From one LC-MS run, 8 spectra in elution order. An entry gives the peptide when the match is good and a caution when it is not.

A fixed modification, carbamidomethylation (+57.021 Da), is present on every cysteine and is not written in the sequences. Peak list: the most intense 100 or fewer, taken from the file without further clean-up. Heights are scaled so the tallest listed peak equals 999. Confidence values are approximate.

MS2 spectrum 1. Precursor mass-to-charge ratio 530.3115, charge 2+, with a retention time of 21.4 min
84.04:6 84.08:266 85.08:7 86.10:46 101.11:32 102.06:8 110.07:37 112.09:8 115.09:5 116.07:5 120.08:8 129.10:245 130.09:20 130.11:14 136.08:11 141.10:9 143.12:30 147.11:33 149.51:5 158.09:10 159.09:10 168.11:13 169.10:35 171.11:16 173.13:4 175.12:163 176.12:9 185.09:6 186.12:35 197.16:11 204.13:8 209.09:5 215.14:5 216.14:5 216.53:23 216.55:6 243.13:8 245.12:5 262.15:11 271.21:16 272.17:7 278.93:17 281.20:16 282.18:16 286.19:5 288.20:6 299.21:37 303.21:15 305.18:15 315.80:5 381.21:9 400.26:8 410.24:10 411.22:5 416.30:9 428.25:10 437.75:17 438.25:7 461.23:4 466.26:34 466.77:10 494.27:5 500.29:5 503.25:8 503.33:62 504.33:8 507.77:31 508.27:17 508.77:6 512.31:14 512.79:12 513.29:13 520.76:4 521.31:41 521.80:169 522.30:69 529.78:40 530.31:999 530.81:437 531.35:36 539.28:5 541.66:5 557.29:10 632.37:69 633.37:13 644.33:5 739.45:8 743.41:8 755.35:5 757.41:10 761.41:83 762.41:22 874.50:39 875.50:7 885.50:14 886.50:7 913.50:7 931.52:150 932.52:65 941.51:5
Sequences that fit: {"KGIEESLKR": "99%"}
Theoretical neutral mass: 1058.6084 Da; Explained intensity: 81%; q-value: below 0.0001
Marked peaks:
- 175.12: y1 +R
- 303.21: y2 +K
- 416.30: y3 +L
- 503.33: y4 +S
- 632.37: y5 +E
- 761.41: y6 +E
- 381.21: y6^2
- 874.50: y7 +I
- 437.75: y7^2
- 931.52: y8 +G
- 466.26: y8^2
- 186.12: b2 +KG
- 299.21: b3 +I
- 428.25: b4 +E
- 557.29: b5 +E
- 644.33: b6 +S
- 757.41: b7 +L
- 885.50: b8 +K
- 158.09: y1-NH3
- 286.19: y2-NH3
- 743.41: y6-H2O
- 913.50: y8-H2O
- 168.11: b2-H2O
- 169.10: b2-NH3
- 281.20: b3-H2O
- 282.18: b3-NH3
- 410.24: b4-H2O
- 411.22: b4-NH3
- 539.28: b5-H2O
- 101.11: a1
- 271.21: a3
- 521.31: prec-H2O^2
- 521.80: prec-NH3^2
- 530.31: prec^2
- 143.12: int. GI-CO
- 171.11: int. GI
- 215.14: int. IE-CO
- 243.13: int. IE
- 84.04: imm. E-H2O
- 84.08: imm. K-NH3
- 86.10: imm. L/I
- 102.06: imm. E
- 112.09: imm. R-NH3
- 85.08: imm. K-NH3 M+1
- 176.12: y1 M+1
- 438.25: y7^2 M+1
- 466.77: y8^2 M+1
- 504.33: y4 M+1
- 522.30: prec-NH3^2 M+1
- 530.81: prec^2 M+1
- 633.37: y5 M+1
- 762.41: y6 M+1
- 875.50: y7 M+1
- 886.50: b8 M+1
- 932.52: y8 M+1

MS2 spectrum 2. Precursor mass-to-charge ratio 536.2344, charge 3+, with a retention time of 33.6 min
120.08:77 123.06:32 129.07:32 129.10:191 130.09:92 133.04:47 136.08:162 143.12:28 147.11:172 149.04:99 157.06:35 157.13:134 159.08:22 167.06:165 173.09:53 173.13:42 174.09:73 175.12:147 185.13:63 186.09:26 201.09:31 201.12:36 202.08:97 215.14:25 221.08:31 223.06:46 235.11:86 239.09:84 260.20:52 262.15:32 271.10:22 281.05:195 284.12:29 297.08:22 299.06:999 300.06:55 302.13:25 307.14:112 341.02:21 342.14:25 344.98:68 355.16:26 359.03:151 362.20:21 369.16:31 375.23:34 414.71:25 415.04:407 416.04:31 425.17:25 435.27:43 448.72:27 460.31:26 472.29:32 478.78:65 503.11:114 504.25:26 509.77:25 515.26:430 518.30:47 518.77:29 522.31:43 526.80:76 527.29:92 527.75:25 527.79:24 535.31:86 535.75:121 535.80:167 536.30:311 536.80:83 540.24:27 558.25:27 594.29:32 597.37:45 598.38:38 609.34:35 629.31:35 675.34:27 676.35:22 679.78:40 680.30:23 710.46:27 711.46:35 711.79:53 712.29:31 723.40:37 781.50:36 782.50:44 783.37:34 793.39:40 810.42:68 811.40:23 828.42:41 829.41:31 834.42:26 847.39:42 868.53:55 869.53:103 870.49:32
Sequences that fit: {"ALDYCHSMGIM[Oxidation]HR": "70%", "ALDYCHSM[Oxidation]GIMHR": "20%"}
Marked peaks for the leading candidate:
- 175.12: y1 +R
- 629.31: y5
- 847.39: y7 +SM
- 711.79: y11^2
- 185.13: b2 +AL
- 679.78: y11-CH4SO^2
- 157.13: a2
- 133.04: imm. C(cam)
- 136.08: imm. Y
- 712.29: y11^2 M+1
Probable second peptide in the scan: NSSALHSLLK/2 at m/z 535.30, with y1 147.11, b2 202.08, y2 260.20, y4 460.31, y5 597.37, y6 710.46, y8 868.53

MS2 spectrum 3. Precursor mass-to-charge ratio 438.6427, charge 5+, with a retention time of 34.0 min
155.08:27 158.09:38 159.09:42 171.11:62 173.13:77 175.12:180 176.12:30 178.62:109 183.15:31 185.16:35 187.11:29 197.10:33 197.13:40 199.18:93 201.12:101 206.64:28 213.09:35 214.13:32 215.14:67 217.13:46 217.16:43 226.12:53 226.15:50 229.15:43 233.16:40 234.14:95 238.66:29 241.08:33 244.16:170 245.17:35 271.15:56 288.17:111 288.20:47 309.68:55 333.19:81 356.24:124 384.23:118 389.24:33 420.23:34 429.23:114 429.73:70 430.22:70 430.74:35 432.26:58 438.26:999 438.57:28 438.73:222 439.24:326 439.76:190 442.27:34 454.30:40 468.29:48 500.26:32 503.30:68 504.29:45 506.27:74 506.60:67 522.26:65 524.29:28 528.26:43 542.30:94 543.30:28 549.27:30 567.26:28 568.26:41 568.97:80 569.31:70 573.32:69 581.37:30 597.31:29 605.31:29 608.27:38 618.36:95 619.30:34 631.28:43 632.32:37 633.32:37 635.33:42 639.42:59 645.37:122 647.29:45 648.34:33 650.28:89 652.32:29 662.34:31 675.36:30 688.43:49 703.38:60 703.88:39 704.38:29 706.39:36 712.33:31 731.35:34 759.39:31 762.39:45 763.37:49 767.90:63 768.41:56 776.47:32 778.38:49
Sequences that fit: {"GRGITGIEDKEAWHGKPLPK": "99%"}
Theoretical neutral mass: 2188.1753 Da; Explained intensity: 19%; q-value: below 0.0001
Marked peaks:
- 244.16: y2 +PK
- 454.30: y4 +PL
- 639.42: y6 +GK
- 776.47: y7 +H
- 703.38: y12^2
- 767.90: y13^2 +E
- 568.97: y15^3 +GI
- 214.13: b2 +GR
- 271.15: b3 +G
- 384.23: b4 +I
- 542.30: b6 +TG
- 226.15: y2-H2O
- 759.39: y13-NH3^2
- 197.10: b2-NH3
- 524.29: b6-H2O
- 605.31: b12-H2O^2
- 356.24: a4
- 420.23: int. HGKP
- 159.09: imm. W
- 245.17: y2 M+1
- 543.30: b6 M+1
- 703.88: y12^2 M+1
- 704.38: y12^2 M+2

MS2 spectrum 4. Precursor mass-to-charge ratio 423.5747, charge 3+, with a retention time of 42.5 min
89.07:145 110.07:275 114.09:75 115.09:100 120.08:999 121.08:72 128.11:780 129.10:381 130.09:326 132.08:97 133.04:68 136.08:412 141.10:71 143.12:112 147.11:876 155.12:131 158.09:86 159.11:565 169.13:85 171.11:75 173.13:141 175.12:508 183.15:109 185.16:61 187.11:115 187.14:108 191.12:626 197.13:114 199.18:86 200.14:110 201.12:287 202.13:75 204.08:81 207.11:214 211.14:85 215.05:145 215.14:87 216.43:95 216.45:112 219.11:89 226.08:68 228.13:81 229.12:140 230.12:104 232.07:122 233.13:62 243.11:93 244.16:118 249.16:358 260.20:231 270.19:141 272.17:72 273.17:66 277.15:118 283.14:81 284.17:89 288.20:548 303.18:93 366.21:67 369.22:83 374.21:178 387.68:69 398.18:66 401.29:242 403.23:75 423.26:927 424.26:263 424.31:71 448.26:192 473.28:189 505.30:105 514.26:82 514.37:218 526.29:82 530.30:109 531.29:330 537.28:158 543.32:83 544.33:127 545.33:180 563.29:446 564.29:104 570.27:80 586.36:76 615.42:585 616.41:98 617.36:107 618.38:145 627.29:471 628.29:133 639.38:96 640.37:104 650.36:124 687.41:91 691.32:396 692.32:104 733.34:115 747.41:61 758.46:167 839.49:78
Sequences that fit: {"LPYHATLGIQR": "90%"}
Theoretical neutral mass: 1267.7037 Da; Explained intensity: 13%; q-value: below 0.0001
Marked peaks:
- 175.12: y1 +R
- 303.18: y2 +Q
- 473.28: y4 +GI
- 586.36: y5 +L
- 687.41: y6 +T
- 758.46: y7 +A
- 448.26: y8^2 +H
- 211.14: b2 +LP
- 374.21: b3 +Y
- 158.09: y1-NH3
- 183.15: a2
- 110.07: imm. H
- 136.08: imm. Y

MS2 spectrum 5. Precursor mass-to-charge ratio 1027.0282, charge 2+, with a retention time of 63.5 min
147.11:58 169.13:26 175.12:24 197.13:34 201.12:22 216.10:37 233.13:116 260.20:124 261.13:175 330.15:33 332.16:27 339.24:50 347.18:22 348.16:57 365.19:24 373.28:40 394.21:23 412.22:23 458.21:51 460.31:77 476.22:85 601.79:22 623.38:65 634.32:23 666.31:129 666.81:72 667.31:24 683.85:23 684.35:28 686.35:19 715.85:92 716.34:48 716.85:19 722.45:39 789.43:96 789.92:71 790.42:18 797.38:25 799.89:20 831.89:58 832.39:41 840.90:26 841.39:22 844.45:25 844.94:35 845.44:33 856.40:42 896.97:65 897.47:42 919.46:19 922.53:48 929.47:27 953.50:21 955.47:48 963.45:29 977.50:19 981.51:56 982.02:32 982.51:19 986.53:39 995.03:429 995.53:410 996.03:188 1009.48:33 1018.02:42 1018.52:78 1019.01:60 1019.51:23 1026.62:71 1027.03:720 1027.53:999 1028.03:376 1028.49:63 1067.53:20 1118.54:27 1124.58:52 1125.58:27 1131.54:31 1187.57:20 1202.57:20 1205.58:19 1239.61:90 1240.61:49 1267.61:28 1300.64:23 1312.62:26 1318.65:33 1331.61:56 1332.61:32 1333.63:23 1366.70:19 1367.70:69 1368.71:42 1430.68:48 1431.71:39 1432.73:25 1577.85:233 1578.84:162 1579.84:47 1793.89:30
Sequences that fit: {"M[Oxidation]LSQPLKDSDAEVYSIIK": "99%"}
Theoretical neutral mass: 2052.0449 Da; Explained intensity: 87%; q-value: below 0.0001
Marked peaks:
- 147.11: y1 +K
- 260.20: y2 +I
- 373.28: y3 +I
- 460.31: y4 +S
- 623.38: y5 +Y
- 722.45: y6 +V
- 922.53: y8 +AE
- 1124.58: y10 +SD
- 1239.61: y11 +D
- 1367.70: y12 +K
- 684.35: y12^2
- 1577.85: y14 +PL
- 789.43: y14^2
- 896.97: y16^2 +SQ
- 953.50: y17^2 +L
- 261.13: b2 +M[Oxidation]L
- 348.16: b3 +S
- 476.22: b4 +Q
- 686.35: b6 +PL
- 929.47: b8 +KD
- 1131.54: b10 +SD
- 1202.57: b11 +A
- 601.79: b11^2
- 1331.61: b12 +E
- 666.31: b12^2
- 1430.68: b13 +V
- 715.85: b13^2
- 797.38: b14^2 +Y
- 840.90: b15^2 +S
- 844.45: y15-H2O^2
- 844.94: y15-NH3^2
- 197.13: b2-CH4SO
- 330.15: b3-H2O
- 412.22: b4-CH4SO
- 458.21: b4-H2O
- 1267.61: b12-CH4SO
- 831.89: b15-H2O^2
- 233.13: a2
- 995.03: prec-CH4SO^2
- 1018.02: prec-H2O^2
- 1018.52: prec-NH3^2
- 1027.03: prec^2
- 201.12: int. LS
- 216.10: int. SQ
- 339.24: int. PLK
- 666.81: b12^2 M+1
- 667.31: b12^2 M+2
- 716.34: b13^2 M+1
- 789.92: y14^2 M+1
- 790.42: y14^2 M+2
- 832.39: b15-H2O^2 M+1
- 841.39: b15^2 M+1
- 845.44: y15-NH3^2 M+1
- 897.47: y16^2 M+1
- 995.53: prec-CH4SO^2 M+1
- 996.03: prec-CH4SO^2 M+2
- 1019.01: prec-NH3^2 M+1
- 1019.51: prec-NH3^2 M+2
- 1027.53: prec^2 M+1
- 1028.03: prec^2 M+2
- 1125.58: y10 M+1
- 1240.61: y11 M+1
- 1332.61: b12 M+1
- 1368.71: y12 M+1
- 1578.84: y14 M+1
- 1579.84: y14 M+2

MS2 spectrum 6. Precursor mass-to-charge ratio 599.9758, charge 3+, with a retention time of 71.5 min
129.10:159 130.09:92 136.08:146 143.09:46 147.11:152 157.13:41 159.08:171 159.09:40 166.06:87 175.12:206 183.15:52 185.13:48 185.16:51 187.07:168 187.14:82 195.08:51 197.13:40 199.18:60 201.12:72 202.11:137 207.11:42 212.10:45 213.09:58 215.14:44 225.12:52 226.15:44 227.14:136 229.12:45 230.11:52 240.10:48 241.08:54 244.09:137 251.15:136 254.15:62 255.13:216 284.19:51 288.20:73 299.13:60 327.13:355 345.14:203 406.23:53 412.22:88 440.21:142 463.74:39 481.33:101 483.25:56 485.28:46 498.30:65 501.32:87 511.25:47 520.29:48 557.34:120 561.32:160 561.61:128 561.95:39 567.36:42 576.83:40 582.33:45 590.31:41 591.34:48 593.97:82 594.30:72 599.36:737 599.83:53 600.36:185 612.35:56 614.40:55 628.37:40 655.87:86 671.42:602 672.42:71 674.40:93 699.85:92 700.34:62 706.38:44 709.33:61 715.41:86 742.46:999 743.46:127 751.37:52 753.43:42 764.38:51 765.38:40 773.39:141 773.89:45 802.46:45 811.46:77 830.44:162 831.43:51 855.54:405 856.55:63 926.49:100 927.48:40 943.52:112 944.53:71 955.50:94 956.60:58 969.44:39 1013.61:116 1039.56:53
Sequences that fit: {"QEETSALLDHIWVTR": "90%"}
Theoretical neutral mass: 1796.9057 Da; Explained intensity: 13%; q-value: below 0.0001
Marked peaks:
- 175.12: y1 +R
- 561.32: y4 +WVT
- 674.40: y5 +I
- 811.46: y6 +H
- 406.23: y6^2
- 926.49: y7 +D
- 463.74: y7^2
- 1039.56: y8 +L
- 520.29: y8^2
- 576.83: y9^2 +L
- 612.35: y10^2 +A
- 655.87: y11^2 +S
- 706.38: y12^2 +T
- 240.10: b2-H2O
- 241.08: b2-NH3
- 969.44: b9-H2O
- 230.11: a2
- 593.97: prec-H2O^3
- 159.09: imm. W

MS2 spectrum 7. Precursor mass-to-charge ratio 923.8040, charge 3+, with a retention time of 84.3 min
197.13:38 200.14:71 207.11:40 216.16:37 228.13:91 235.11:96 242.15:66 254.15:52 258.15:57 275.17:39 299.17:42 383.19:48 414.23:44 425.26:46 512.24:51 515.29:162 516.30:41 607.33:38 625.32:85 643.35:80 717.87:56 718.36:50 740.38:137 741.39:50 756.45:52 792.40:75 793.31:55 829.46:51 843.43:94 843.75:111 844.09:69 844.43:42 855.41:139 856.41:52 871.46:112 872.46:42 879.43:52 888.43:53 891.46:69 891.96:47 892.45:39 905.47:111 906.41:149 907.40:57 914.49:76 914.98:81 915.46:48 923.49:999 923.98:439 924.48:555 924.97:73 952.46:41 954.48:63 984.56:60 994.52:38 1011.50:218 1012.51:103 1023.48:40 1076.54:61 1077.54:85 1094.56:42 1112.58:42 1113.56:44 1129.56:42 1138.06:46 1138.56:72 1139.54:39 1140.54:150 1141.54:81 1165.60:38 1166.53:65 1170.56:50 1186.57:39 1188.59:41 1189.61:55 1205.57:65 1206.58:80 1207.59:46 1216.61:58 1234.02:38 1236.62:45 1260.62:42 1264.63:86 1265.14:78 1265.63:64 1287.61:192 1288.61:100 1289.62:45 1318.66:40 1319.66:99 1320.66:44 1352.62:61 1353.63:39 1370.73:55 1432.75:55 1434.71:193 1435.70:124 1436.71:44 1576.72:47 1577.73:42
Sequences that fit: {"IGAPGVEEIKNNLFFEGVDWEHIR": "99%"}
Theoretical neutral mass: 2768.3922 Da; Explained intensity: 27%; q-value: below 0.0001
Marked peaks:
- 425.26: y3 +HIR
- 740.38: y5 +WE
- 855.41: y6 +D
- 954.48: y7 +V
- 1011.50: y8 +G
- 1140.54: y9 +E
- 1287.61: y10 +F
- 888.43: y14^2
- 952.46: y15^2 +K
- 1138.06: y18^2 +EEI
- 1264.63: y21^2 +PGV
- 843.43: y21^3
- 242.15: b3 +IGA
- 879.43: y14-H2O^2
- 1129.56: y18-NH3^2
- 1319.66: y23-H2O^2
- 254.15: int. PGV
- 383.19: int. PGVE
- 512.24: int. PGVEE
- 625.32: int. PGVEEI
- 741.39: y5 M+1
- 856.41: y6 M+1
- 1012.51: y8 M+1
- 1138.56: y18^2 M+1
- 1141.54: y9 M+1
- 1265.14: y21^2 M+1
- 1288.61: y10 M+1
- 1289.62: y10 M+2
Probable second peptide in the scan: HGNPNSEGLPYWPVMDHDEQYLQLDIQPSVGR/4 at m/z 923.69, with y5 515.29, y6 643.35, y8 871.46, b9 906.41, b11 1166.53

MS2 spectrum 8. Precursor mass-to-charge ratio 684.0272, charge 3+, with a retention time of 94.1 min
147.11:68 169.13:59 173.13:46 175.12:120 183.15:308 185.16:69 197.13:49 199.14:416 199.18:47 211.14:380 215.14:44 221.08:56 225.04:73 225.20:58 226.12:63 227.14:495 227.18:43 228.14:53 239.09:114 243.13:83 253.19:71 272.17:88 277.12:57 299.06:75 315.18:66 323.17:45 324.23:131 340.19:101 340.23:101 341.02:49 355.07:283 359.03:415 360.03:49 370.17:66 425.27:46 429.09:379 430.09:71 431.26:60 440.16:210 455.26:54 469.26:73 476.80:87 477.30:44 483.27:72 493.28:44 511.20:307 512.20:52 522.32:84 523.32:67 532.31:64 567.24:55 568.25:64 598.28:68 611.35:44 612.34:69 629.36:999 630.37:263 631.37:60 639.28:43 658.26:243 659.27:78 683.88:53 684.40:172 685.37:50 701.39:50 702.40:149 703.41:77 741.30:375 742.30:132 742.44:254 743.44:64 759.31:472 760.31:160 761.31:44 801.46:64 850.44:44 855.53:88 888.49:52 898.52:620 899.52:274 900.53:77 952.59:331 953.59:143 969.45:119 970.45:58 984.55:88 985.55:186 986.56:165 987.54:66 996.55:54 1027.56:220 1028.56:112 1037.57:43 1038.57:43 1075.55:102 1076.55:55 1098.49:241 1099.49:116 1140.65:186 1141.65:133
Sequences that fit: {"[Acetyl]-MEHAFTPLEPLLPTGNLK": "99%"}
Theoretical neutral mass: 2049.0605 Da; Explained intensity: 41%; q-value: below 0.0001
Marked peaks:
- 147.11: y1 +K
- 431.26: y4 +GNL
- 532.31: y5 +T
- 629.36: y6 +P
- 315.18: y6^2
- 742.44: y7 +L
- 855.53: y8 +L
- 952.59: y9 +P
- 476.80: y9^2
- 440.16: b3 +[Acetyl]-MEH
- 511.20: b4 +A
- 658.26: b5 +F
- 759.31: b6 +T
- 969.45: b8 +PL
- 1098.49: b9 +E
- 598.28: b10^2 +P
- 611.35: y6-H2O
- 741.30: b6-H2O
- 324.23: int. PLL
- 340.19: int. PLE
- 370.17: int. PTGN
- 477.30: y9^2 M+1
- 512.20: b4 M+1
- 630.37: y6 M+1
- 631.37: y6 M+2
- 659.27: b5 M+1
- 742.30: b6-H2O M+1
- 743.44: y7 M+1
- 760.31: b6 M+1
- 761.31: b6 M+2
- 953.59: y9 M+1
- 970.45: b8 M+1
- 1099.49: b9 M+1

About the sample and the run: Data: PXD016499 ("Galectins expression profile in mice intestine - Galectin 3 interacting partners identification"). The material is from Mus musculus. Sample conditions: strain: C57BL/6; material: jejunum enterocytes. Peptides were produced with trypsin as the protease. Frag. method: HCD.